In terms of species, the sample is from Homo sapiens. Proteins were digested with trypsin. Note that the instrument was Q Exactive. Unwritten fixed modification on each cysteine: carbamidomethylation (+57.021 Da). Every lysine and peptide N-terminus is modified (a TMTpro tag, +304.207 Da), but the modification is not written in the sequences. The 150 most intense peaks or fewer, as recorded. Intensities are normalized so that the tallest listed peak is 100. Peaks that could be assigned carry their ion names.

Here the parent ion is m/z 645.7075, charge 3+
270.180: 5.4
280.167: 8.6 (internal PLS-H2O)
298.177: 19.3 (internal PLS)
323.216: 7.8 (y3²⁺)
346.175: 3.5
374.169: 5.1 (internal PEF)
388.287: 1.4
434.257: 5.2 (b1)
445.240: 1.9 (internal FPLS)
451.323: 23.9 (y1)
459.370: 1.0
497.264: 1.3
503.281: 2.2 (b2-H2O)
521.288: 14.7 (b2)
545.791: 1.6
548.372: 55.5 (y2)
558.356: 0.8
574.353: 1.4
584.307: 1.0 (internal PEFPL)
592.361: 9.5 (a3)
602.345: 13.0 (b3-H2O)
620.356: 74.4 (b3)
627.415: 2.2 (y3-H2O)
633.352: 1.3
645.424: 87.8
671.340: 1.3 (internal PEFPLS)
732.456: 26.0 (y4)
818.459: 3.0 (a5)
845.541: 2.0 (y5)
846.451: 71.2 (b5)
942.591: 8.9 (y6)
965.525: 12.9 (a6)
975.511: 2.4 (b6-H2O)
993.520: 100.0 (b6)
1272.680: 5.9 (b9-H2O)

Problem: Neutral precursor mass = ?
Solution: Evaluating 3 × (m/z − 1.00728) gives 1934.101 Da.

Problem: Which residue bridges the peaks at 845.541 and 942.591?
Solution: Taking the difference yields 97.050, in agreement with proline (P), residue mass 97.053.

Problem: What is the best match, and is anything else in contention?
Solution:
  ESVPEFPLSPPK - 99%

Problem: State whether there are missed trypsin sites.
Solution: There are none.

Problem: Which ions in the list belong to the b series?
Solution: b1, b2, b3, b5 and b6.

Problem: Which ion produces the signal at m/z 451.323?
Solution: m/z 451.323 corresponds to y1, i.e. the last residue (K), charge 1+.

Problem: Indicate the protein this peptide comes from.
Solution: Stathmin (STMN1, P16949), residues 30 to 41.